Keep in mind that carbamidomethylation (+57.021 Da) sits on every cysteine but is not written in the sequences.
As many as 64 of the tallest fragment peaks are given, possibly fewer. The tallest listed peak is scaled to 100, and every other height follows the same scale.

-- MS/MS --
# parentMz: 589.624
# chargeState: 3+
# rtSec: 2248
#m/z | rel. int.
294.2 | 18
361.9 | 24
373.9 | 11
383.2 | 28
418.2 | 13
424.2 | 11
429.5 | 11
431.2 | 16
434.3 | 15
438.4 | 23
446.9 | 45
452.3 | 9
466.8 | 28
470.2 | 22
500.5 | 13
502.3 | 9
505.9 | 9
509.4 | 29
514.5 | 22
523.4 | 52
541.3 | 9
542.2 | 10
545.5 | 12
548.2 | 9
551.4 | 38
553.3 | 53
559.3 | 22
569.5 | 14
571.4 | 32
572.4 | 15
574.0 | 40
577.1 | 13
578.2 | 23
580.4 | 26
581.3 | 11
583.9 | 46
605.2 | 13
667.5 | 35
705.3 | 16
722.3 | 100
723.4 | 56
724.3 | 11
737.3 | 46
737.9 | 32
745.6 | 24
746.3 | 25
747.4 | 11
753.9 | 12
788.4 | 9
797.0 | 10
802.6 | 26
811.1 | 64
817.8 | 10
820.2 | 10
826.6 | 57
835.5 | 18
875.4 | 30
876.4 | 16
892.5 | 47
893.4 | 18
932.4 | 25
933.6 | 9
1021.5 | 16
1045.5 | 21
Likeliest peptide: YNRPSQEGLYQHFK
Posterior probability: 99%
Modifications: none
Intensity explained: 59%
Bond coverage: 11 of 13
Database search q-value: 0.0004
Protein's organism: Escherichia coli
Measured neutral mass: 1765.850 Da
Peptide ends: one end was not made by the enzyme
Fragment ions: 722.3 = y5, 811.1 = b13²⁺, 723.4 = y5 iso1, 523.4 = b9²⁺, 892.5 = y7, 583.9 = precursor-H2O³⁺, 737.3 = b12²⁺, 446.9 = y7²⁺, 667.5 = y11²⁺, 875.4 = b7, 466.8 = b8²⁺, 802.6 = y13²⁺, 746.3 = b6, 932.4 = b8, 361.9 = y5²⁺, 745.6 = y12²⁺, 438.4 = b7²⁺, 559.3 = y4, 1045.5 = b9, 893.4 = y7 iso1, 294.2 = y2, 835.5 = y6, 431.2 = y3, 876.4 = b7 iso1, 1021.5 = y8, 434.3 = b3, 418.2 = y6²⁺, 373.9 = b6²⁺, 747.4 = b6 iso1, 542.2 = y4-NH3, 933.6 = b8 iso1, 541.3 = y4-H2O or b13³⁺

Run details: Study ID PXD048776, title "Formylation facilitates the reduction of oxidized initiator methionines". This sample is of Escherichia coli origin. Sample conditions: method: C18 nanoLC, Orbitrap Fusion Lumos, positive mode, DDA CID. The digestion used trypsin. Fragmentation type: CID. Fragments were measured at unit resolution, so match them within 0.5 m/z.